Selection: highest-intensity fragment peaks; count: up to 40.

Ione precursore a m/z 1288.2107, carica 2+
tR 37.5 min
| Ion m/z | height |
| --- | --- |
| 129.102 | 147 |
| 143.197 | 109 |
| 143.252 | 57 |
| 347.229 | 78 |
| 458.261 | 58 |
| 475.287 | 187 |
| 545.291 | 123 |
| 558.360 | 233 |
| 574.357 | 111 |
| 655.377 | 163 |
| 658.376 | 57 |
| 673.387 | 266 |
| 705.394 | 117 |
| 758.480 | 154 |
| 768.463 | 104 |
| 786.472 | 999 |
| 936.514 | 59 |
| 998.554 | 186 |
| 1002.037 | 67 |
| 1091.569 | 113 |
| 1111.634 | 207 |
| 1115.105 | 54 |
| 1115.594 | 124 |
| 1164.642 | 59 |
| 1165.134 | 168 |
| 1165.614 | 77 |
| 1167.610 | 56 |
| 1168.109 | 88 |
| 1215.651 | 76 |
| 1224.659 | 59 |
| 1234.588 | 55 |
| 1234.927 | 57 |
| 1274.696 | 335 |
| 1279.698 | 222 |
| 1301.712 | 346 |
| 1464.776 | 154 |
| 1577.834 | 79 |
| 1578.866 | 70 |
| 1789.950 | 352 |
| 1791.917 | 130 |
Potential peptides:
1. KITSKDIPDIYPIGSEIMVQVTK [99%]
PTMs: none | Chemical formula: C116H195N27O36S | Monoisotopic mass: 2574.3979 Da | Mass error: +3.5 ppm | Intensity explained: 79% | Bond coverage: 13 of 22 | Source protein: Ribonuclease G (Amuc_0541, B2UP09) | Location: 98-120 | Taxon: Akkermansia muciniphila | Observed mass: 2574.407 Da
Fragment ions: y1-H2O = 129.102, y3 = 347.229, y4-NH3 = 458.261, y4 = 475.287, b5 = 558.360, y5 = 574.357, b6-H2O = 655.377, b6 = 673.387, y6 = 705.394, a7 = 758.480, b7-H2O = 768.463, b7 = 786.472, b9 = 998.554, y10 = 1091.569, b10 = 1111.634, b20++ = 1115.105, b21++ = 1164.642, y21++ = 1167.610, y21++ M+1 = 1168.109, y22-NH3++ = 1215.651, b11 = 1274.696, p-NH3++ = 1279.698, y12 = 1301.712, y13 = 1464.776, y16 = 1789.950

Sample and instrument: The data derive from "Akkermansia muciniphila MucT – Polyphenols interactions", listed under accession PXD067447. The origin of the sample is Akkermansia muciniphila ATCC BAA-835. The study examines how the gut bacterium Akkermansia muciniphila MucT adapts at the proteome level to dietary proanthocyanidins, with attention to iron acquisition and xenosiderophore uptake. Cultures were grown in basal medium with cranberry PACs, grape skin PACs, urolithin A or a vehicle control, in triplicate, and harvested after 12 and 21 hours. Experimental condition: strain: MucT (ATCC BAA-835); material: cells; medium: basal medium; treatment: vehicle control; time: 21 h. For digestion, trypsin was used. Mass spectrometer Orbitrap Exploris 480, fragmentation HCD.